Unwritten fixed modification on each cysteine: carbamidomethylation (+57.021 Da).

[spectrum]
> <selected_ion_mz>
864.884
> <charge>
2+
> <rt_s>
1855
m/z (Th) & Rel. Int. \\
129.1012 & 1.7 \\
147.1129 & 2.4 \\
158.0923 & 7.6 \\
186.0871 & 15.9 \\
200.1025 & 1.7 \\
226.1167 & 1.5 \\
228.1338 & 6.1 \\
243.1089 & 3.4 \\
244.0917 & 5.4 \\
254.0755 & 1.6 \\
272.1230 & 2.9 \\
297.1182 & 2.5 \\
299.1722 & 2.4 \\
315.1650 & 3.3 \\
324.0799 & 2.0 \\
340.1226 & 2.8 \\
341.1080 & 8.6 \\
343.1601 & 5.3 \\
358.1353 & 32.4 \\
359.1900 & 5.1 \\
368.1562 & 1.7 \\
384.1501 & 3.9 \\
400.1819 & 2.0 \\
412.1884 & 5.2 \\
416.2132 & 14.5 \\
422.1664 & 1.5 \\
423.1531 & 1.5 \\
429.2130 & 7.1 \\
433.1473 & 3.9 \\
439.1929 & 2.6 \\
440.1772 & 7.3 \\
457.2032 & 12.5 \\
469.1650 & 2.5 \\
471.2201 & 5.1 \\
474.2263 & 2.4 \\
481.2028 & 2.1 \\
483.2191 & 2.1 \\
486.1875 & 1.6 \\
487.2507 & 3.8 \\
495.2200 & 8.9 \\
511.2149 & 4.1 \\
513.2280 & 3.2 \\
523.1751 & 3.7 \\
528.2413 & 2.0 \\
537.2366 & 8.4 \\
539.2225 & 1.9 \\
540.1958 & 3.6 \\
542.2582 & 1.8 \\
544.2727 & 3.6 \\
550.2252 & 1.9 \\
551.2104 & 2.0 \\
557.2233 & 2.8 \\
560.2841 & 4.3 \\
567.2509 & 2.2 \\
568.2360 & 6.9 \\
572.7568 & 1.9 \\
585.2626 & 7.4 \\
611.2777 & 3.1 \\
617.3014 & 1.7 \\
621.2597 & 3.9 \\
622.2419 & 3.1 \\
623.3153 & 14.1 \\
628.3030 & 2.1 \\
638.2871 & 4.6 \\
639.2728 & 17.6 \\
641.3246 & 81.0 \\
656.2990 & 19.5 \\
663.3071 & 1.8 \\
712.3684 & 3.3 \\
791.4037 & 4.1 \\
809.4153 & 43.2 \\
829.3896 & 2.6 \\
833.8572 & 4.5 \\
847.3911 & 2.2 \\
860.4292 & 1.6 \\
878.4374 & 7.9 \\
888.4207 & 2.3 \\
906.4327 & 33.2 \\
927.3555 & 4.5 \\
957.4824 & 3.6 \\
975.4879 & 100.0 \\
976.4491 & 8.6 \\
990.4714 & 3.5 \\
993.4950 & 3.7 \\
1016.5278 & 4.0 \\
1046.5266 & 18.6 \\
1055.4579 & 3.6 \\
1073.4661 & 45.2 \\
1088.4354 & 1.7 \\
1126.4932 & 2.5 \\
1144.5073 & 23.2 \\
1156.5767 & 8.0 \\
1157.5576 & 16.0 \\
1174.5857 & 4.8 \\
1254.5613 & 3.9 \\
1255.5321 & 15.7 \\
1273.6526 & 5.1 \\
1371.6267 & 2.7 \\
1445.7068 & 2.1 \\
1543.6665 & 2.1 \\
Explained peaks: 147.1129 y1, 359.1900 y3, 416.2132 y4, 487.2507 y5, 544.2727 y6, 641.3246 y7, 712.3684 y8, 809.4153 y9, 1073.4661 y11, 537.2366 y11++, 1144.5073 y12, 572.7568 y12++, 1371.6267 y14, 1543.6665 y16, 186.0871 b2, 243.1089 b3, 358.1353 b4, 457.2032 b5, 585.2626 b6, 656.2990 b7, 1088.4354 b11, 129.1012 y1-H2O, 623.3153 y7-H2O, 791.4037 y9-H2O, 878.4374 y10-H3PO4, 975.4879 y11-H3PO4, 1055.4579 y11-H2O, 1046.5266 y12-H3PO4, 1126.4932 y12-H2O, 1174.5857 y13-H3PO4, 1254.5613 y13-H2O, 1255.5321 y13-NH3, 1273.6526 y14-H3PO4, 1445.7068 y16-H3PO4, 340.1226 b4-H2O, 341.1080 b4-NH3, 439.1929 b5-H2O, 440.1772 b5-NH3, 567.2509 b6-H2O, 568.2360 b6-NH3, 638.2871 b7-H2O, 639.2728 b7-NH3, 990.4714 b11-H3PO4, 158.0923 a2, 628.3030 a7, 200.1025 QA internal, 226.1167 APG internal, 228.1338 VQ internal, 244.0917 AGD internal, 272.1230 GDV internal, 299.1722 VQA internal, 343.1601 DVQ internal, 400.1819 GDVQ internal, 433.1473 APS[Phospho]P internal, 495.2200 PGAGPD internal
Top candidate: NAGDVQAPS[Phospho]PAPGAGPDK
Conf.: high, 99%
Alternative assignments: none found
Modified residues: phosphorylation on S9
Molecular formula: C69H110N21O29P
Monoisotopic mass: 1727.7516 Da
Matched intensity: 77%
Cleavages seen: 14 of 17
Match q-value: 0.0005
Protein: Altered inheritance of mitochondria protein 21 (SMACR_03393, A0A8S8ZTY2)
Observed mass: 1727.753 Da

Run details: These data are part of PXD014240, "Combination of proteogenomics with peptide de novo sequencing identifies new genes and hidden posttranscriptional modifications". The sample analysed here came from Sordaria macrospora. Conditions of this sample: strain: R19027 (wild type); genotype: wild type; genome: PRJNA391581; material: mycelium; time: 7 days; medium: BMM liquid medium; method: trypsin digestion, pH 8. The digestion used trypsin.